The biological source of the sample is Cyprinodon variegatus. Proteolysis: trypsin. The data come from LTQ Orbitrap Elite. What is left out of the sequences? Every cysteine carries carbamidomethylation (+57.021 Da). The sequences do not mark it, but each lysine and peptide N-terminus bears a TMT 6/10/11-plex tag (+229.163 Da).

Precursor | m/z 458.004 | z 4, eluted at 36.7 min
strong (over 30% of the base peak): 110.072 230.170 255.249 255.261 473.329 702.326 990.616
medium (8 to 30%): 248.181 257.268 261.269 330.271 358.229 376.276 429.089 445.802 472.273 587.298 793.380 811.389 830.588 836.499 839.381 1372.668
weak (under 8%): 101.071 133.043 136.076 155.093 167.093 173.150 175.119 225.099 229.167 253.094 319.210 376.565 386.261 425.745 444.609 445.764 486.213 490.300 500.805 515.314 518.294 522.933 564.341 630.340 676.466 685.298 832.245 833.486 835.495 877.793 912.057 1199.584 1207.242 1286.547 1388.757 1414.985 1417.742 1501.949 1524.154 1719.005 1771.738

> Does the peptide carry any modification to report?
No reportable modification.

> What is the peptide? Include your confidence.
QNDDHCKPK - 99%

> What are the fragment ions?
ion	m/z
immonium Q	101.07
immonium H	110.07
immonium C(cam)	133.04
int(DH-CO)	225.10
intact tag	230.17
int(DH)	253.09
b1	358.23
y1	376.28
y5+++	376.57
b2	472.27
y2	473.33
int(CK-CO)	490.30
int(CK)	518.29
y5++	564.34
b3	587.30
b4-NH3	685.30
b4	702.33
a5	811.39
y3	830.59
b5	839.38
y4	990.62

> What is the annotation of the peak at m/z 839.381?
The peak at m/z 839.381 belongs to b5, i.e. the first 5 residues (QNDDH), charge 1+.

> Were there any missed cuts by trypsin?
None were missed.